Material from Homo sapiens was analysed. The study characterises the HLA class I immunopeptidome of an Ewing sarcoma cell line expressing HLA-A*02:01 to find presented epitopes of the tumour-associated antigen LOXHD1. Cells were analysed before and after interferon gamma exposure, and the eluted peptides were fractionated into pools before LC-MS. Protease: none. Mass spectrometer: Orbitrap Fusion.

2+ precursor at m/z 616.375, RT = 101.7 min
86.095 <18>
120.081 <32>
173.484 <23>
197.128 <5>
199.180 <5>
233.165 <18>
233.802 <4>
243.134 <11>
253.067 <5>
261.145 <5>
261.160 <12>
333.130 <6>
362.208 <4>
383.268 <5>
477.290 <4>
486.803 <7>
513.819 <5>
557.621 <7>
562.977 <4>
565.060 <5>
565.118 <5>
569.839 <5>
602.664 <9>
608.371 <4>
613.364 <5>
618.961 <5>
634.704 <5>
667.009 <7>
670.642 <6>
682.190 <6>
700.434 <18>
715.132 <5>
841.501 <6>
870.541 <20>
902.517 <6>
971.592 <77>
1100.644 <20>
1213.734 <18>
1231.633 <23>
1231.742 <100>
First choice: FLTGLGRLIEL (prob. 0.99)
Modifications: none
Calculated monoisotopic mass: 1230.7336 Da
Explained intensity: 65%
Protein's organism: Homo sapiens
Neutral mass: 1230.735 Da
Order taken from the database: F1-L2, G4-L5, G6-I9
What each peak is: 1231.742 precursor, 971.592 b9, 120.081 Imm-F, 1100.644 b10, 870.541 y8, 233.165 a2, 86.095 Imm-L/I, 700.434 y6, 261.160 b2, 243.134 y2-H2O, 841.501 b8-NH3, 261.145 y2, 477.290 y9-H2O 2+, 362.208 b3